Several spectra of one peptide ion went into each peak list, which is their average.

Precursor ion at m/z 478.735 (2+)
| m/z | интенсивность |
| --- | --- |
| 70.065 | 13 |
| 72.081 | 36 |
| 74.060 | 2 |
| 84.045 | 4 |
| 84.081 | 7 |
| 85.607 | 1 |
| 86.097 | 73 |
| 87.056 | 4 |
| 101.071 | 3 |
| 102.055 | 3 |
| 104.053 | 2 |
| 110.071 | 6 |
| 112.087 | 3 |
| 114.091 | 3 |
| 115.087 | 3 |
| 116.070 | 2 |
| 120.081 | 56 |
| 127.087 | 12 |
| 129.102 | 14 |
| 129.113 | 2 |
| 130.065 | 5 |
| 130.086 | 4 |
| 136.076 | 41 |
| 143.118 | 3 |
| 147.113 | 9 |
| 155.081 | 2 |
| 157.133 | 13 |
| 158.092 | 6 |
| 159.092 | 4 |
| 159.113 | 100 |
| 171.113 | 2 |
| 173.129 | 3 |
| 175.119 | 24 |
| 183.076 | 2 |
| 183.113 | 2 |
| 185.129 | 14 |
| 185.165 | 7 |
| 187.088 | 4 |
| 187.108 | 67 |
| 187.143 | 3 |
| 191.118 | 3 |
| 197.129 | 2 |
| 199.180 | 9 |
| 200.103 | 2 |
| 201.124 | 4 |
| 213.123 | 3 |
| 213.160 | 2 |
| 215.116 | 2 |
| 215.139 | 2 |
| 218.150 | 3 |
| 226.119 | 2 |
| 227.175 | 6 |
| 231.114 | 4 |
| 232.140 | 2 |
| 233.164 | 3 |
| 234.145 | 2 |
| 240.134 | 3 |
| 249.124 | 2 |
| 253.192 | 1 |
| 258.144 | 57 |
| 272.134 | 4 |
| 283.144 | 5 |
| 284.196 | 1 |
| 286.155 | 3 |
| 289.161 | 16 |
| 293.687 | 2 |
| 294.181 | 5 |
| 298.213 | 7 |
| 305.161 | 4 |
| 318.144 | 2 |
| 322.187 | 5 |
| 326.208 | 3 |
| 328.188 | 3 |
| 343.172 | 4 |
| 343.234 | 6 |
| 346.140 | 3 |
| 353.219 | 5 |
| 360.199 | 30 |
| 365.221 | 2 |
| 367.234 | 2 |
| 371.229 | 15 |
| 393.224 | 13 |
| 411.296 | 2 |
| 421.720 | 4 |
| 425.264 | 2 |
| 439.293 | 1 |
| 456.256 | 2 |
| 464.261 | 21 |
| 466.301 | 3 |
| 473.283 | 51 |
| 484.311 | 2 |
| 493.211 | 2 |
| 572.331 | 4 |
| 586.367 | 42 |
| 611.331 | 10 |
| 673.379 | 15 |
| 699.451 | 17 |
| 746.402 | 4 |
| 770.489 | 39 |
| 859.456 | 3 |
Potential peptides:
1. E[-18.0106]AYFAAFR (confidence 99%)
PTMs: cyclisation to pyroglutamate on E1; Calculated monoisotopic mass: 955.4552 Da; Protein match: Intermembrane phospholipid transport system binding protein MlaC (mlaC, P0ADV7); Location: 91-98; Organism: Escherichia coli; Order not fixed by the main ion series: E1-A2
Peak annotations: 84.045 -> a1; 112.087 -> immonium R-NH3; 120.081 -> immonium F; 129.113 -> immonium R; 136.076 -> immonium Y; 155.081 -> a2; 158.092 -> y1-NH3; 175.119 -> y1; 183.076 -> b2; 305.161 -> y2-NH3; 318.144 -> a3; 322.187 -> y2; 346.140 -> b3; 393.224 -> y3; 464.261 -> y4; 493.211 -> b4; 611.331 -> y5

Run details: The sample material stems from Escherichia coli. Frag. method: HCD.